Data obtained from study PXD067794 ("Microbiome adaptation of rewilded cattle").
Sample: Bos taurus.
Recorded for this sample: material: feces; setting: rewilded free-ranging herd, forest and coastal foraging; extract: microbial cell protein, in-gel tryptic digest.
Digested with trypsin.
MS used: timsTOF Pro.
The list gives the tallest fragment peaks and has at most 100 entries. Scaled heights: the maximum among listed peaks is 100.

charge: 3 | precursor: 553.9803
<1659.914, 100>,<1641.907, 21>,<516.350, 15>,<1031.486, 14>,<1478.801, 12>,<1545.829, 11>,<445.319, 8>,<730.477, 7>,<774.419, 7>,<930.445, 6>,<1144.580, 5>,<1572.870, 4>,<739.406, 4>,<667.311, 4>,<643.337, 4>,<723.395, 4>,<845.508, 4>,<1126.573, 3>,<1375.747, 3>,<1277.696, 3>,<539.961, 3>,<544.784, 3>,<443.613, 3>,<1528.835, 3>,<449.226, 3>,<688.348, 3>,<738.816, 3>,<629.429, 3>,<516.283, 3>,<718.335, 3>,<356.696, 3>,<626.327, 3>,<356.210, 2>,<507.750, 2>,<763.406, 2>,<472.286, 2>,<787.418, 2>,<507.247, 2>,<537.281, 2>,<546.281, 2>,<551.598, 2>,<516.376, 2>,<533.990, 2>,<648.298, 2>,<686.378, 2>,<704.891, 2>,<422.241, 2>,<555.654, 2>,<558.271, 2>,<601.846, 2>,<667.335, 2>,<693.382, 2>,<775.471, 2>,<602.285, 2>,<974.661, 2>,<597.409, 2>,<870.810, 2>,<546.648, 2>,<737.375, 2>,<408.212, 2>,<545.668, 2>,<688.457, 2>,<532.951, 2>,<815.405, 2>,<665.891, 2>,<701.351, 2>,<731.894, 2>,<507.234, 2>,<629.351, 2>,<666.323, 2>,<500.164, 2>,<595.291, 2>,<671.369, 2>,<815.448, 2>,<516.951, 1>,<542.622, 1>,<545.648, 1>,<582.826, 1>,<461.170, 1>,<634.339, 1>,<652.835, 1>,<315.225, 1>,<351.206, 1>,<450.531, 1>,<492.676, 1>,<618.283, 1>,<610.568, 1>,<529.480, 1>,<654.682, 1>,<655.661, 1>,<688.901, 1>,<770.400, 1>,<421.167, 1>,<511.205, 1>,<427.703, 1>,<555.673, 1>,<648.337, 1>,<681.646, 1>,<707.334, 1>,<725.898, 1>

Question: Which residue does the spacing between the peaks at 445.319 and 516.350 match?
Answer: Measured gap 71.031 versus residue mass 71.037: a match to alanine (A).

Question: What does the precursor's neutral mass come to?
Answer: From (m/z − 1.00728) × 3 we get 1658.919 Da.

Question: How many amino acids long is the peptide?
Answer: Length: 15 residues.

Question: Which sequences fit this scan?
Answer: {"LTDKDIEDTLAGIKK": 0.99}

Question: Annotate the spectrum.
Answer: 315.225: y6++; 408.212: b7++; 445.319: y4; 507.247: b9-H2O++; 507.750: b9-H2O++ isotope; 516.283: y14+++; 516.350: y5; 601.846: y11++; 629.429: y6; 665.891: y12++; 686.378: b6; 723.395: y13++; 730.477: y7; 787.418: a7; 815.405: b7; 845.508: y8; 930.445: b8; 1031.486: b9; 1126.573: b10-H2O; 1144.580: b10; 1528.835: y14-H2O; 1659.914: precursor